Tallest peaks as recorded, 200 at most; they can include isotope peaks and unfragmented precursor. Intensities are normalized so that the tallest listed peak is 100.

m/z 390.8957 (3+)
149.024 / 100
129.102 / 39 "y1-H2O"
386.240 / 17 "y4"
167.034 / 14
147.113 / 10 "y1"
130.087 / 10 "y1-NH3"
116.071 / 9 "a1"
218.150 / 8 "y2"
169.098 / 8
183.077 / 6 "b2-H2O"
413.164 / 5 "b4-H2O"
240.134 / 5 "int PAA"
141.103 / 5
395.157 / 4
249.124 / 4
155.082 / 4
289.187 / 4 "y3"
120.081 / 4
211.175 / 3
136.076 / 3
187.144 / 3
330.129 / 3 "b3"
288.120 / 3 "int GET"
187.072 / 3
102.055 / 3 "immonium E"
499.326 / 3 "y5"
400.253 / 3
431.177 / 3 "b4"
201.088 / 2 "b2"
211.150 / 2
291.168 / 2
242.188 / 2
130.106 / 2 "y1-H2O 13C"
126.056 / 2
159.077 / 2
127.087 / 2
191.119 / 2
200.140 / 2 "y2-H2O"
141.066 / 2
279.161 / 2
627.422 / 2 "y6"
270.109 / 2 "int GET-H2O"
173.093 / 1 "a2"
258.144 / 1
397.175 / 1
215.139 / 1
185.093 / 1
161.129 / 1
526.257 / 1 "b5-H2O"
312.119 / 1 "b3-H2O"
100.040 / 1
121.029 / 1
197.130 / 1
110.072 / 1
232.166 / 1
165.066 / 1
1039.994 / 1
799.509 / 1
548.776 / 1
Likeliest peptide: [Acetyl]-TGETIKIPAAK (85%)
Modified residues: acetylation on the N-terminus; Monoisotopic mass: 1169.6656 Da; Error: -0.3 ppm; Matched intensity: 42%; Bonds covered: 9 of 10; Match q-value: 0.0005; Protein: DNA-binding protein HU family (hupB3, Q0K1U9); Position in protein: 65-75; Observed mass: 1169.665 Da; Order taken from the database: T1-G2

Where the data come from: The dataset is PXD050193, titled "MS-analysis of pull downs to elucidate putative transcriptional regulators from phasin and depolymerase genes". Sampled organism(s): Cupriavidus necator H16. Conditions of this sample: strain: Re2058/pCB113 (derived from H16); material: promoter pull-down eluate from crude protein extract; medium: mineral salts medium with canola oil and urea; treatment: promoter DNA pull-down. The peptides result from digestion with trypsin. For these measurements the instrument was Q Exactive HF. The peak lists were processed by MaxQuant, which moves fragments of known charge to their 1+ m/z.